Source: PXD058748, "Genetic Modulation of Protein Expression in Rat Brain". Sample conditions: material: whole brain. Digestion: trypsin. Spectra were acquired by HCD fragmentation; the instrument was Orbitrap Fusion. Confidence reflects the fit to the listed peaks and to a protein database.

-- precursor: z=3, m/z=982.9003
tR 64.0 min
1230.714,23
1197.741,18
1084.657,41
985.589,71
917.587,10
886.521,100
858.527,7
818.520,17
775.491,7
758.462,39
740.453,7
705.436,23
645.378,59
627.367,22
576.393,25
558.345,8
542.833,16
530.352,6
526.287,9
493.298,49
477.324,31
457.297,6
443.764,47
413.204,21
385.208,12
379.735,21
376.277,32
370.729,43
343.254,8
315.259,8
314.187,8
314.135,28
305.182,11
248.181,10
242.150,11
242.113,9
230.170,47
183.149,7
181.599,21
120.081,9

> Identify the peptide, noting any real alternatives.
[+229.1629]-LNTSIQVVLLSATM[+15.9949]PTDVLEVTK[+229.1629]
Assignment confidence: 0.99
Also possible: none

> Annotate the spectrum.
{"intact tag": 230.170, "int(IQ)": 242.150, "int(PTD)": 314.135, "a1+": 315.259, "b1+": 343.254, "y1+": 376.277, "int(PTDV)": 413.204, "b2+": 457.297, "y2+": 477.324, "int(PTDVL)": 526.287, "a3+": 530.352, "b3+": 558.345, "y3+": 576.393, "b4-H2O+": 627.367, "b4+": 645.378, "y4+": 705.436, "b5-H2O+": 740.453, "b5+": 758.462, "y5+": 818.520, "a6+": 858.527, "b6+": 886.521, "y6+": 917.587, "b7+": 985.589, "b8+": 1084.657, "b9+": 1197.741, "y9+": 1230.714}

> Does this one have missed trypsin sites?
Zero.

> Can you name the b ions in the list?
b1, b2, b3, b4, b5, b6, b7, b8 and b9.

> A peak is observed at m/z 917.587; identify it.
The identity of the m/z 917.587 peak is y6+: the last 6 residues (VLEVTK), charge 1+.